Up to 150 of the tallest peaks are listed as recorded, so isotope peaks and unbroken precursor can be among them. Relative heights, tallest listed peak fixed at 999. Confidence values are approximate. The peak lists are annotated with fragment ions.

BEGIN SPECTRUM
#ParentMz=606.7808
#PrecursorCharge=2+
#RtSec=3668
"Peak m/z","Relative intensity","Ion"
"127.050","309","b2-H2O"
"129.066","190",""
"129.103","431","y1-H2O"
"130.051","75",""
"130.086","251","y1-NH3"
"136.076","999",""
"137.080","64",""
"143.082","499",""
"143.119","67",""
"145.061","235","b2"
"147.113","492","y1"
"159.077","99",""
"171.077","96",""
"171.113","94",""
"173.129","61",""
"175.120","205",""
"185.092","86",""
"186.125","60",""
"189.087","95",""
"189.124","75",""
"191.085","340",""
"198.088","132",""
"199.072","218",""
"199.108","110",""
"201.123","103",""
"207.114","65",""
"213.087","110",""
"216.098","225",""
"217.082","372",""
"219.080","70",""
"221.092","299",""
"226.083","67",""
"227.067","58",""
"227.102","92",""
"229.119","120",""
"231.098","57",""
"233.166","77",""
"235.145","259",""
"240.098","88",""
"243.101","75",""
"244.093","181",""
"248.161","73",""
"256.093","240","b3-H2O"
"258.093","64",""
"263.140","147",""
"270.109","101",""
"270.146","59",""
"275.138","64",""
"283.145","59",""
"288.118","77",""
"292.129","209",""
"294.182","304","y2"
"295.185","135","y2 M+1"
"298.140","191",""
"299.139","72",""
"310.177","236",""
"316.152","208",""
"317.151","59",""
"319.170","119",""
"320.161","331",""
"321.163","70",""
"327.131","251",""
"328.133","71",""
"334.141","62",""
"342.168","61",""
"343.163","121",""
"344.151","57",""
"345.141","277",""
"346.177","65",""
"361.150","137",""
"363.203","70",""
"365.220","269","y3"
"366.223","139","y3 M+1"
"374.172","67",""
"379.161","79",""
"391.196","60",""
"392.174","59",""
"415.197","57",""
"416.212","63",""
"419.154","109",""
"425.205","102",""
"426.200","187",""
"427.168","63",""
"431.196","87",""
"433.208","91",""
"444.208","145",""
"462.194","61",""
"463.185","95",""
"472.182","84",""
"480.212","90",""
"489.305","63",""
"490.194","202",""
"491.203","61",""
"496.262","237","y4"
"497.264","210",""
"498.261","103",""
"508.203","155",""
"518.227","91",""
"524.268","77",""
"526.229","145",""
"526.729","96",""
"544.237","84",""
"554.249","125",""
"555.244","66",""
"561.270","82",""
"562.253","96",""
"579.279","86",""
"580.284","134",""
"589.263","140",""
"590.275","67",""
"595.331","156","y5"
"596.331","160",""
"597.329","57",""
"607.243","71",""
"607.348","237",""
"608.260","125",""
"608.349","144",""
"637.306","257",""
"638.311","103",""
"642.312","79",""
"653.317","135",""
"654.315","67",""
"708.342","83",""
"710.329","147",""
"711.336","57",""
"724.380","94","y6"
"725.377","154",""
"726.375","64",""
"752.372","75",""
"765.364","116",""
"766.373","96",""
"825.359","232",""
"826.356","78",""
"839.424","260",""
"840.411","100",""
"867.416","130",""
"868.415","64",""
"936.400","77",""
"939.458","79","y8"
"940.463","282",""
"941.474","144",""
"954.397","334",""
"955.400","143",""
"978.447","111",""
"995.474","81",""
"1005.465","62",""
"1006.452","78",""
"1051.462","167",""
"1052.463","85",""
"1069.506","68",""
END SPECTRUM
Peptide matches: {"GSETNEVMAFK": 0.99}
Formula: C51H81N13O19S; Theoretical neutral mass: 1211.5492 Da; Precursor error: -1.8 ppm; Matched intensity: 16%; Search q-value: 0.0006; Protein match: MYND-type domain-containing protein (101744038, A0A8R1WK10); Neutral mass: 1211.547 Da; Residues the ladder does not order: G1-S2, T4-N5

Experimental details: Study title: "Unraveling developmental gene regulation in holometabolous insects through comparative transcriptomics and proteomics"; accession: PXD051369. Sampled organism(s): Bombyx mori. Proteins were digested with trypsin. Acquired on Orbitrap Exploris 480 with HCD.